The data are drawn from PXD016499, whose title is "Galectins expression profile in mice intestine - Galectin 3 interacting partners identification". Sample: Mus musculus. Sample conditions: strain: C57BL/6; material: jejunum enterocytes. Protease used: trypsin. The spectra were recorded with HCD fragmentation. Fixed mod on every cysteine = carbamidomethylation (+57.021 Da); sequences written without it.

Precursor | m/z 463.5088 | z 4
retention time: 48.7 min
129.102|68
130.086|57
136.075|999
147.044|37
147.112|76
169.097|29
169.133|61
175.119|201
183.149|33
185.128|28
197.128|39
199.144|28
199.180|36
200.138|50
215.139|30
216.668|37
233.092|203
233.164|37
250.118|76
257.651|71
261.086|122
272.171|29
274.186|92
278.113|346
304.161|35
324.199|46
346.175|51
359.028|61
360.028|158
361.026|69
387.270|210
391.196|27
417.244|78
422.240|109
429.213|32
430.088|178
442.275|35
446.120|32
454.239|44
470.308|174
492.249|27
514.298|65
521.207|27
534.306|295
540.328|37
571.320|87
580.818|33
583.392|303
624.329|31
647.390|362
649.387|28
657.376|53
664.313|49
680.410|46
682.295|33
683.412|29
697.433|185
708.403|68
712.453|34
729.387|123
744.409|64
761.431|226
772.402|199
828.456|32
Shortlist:
  YIHDKSPAIAALGPIER 0.90
PTMs: none
Elemental formula: C84H135N23O24
Calculated mass: 1850.0050 Da
Error: +0.6 ppm
Share of listed intensity explained: 23%
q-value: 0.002
Source protein: Mitochondrial-processing peptidase subunit beta (Pmpcb, Q9CXT8)
Residues: 457-473
Precursor neutral mass: 1850.006 Da
Residues the ladder does not order: Y1-L12
Assigned peaks: immonium Y (136.08), y1 (175.12), y4²⁺ (257.65), y2 (304.16), y3 (417.24), y4 (514.30), y5 (571.32)